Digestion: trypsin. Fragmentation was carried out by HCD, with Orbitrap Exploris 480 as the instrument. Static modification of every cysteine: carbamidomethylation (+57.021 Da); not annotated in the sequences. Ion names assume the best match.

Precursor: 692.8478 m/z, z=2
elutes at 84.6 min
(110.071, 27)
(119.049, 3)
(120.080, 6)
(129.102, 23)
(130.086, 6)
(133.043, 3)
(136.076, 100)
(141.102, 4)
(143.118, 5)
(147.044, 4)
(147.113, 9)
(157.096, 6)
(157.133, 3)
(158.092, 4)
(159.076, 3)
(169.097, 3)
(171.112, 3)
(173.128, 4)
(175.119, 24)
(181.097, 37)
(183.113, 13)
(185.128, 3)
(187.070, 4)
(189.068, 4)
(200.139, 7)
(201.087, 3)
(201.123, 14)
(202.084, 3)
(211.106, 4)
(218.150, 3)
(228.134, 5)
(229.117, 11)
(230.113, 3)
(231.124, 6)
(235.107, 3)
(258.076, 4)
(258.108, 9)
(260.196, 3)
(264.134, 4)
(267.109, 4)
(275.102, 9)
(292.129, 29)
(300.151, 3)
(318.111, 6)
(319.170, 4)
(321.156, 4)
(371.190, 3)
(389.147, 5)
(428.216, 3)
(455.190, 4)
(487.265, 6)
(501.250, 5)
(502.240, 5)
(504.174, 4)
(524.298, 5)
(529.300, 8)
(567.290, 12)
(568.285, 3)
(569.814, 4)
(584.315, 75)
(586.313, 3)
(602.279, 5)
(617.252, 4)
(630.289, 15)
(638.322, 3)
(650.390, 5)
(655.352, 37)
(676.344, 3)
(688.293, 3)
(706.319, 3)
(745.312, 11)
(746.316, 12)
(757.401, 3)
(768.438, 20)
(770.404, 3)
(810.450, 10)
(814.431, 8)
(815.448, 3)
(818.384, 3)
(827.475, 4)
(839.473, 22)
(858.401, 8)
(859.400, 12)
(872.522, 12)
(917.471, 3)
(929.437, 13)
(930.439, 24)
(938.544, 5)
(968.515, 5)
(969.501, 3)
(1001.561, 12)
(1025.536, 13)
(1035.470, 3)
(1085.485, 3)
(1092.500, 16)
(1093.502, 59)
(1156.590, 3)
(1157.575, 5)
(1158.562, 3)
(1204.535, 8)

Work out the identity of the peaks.
584.315 y5; 655.352 y6; 175.119 y1; 839.473 y8; 768.438 y7; 201.123 a2; 1025.536 y10; 567.290 y5-NH3; 229.117 b2; 258.108 int GEA; 318.111 int MGE; 487.265 y4; 968.515 y9; 389.147 int MGEA; 319.170 y6-H2O²⁺; 211.106 b2-H2O; 158.092 y1-NH3; 638.322 y6-NH3; 371.190 int GEAL

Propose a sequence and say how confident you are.
LDMGEALAPPSQR
Match probability: 99%
Also possible: nothing close
Another precursor seems to contribute: YQYAIDEYYR, 2+, precursor 692.31. Ions: 292.129 b2; 455.190 b3; 630.289 y4; 745.312 y5; 858.401 y6; 929.437 y7; 1092.500 y8